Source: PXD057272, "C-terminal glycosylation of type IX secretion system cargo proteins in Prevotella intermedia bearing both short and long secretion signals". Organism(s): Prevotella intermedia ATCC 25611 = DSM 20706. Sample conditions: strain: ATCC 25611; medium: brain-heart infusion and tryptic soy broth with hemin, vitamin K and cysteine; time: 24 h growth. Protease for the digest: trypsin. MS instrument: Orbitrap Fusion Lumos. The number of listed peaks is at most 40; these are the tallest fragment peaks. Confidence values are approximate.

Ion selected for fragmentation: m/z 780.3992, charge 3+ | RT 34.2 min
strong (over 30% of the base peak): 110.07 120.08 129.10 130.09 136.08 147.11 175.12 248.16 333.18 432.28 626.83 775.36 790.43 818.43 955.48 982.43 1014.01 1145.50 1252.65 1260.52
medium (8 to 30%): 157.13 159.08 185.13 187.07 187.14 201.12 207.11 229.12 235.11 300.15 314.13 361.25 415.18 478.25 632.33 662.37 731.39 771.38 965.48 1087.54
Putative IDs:
  IAQPTDAKFDPSIHSVALN[+0.9840]GEK (0.85)
Calculated mass: 2338.1805 Da
Mass error: -2.0 ppm
Share of listed intensity explained: 61%
Observed mass: 2338.176 Da
Order not shown by the fragments: I1-A2, T5-D10, P11-I13, A17-N19, G20-E21
Explained peaks:
- 147.11: y1+
- 333.18: y3+
- 632.33: y6+
- 731.39: y7+
- 818.43: y8+
- 955.48: y9+
- 478.25: y9++
- 1252.65: y12+
- 626.83: y12++
- 965.48: y18++
- 1014.01: y19++
- 185.13: b2+
- 1087.54: b10+
- 129.10: y1-H2O+
- 130.09: y1-NH3+
- 157.13: a2+
- 159.08: int DA-CO
- 187.07: int DA
- 201.12: int SI
- 229.12: int LN[+0.9840]
- 300.15: int ALN[+0.9840]
- 314.13: int PTD
- 415.18: int LN[+0.9840]GE
- 110.07: immonium H
- 120.08: immonium F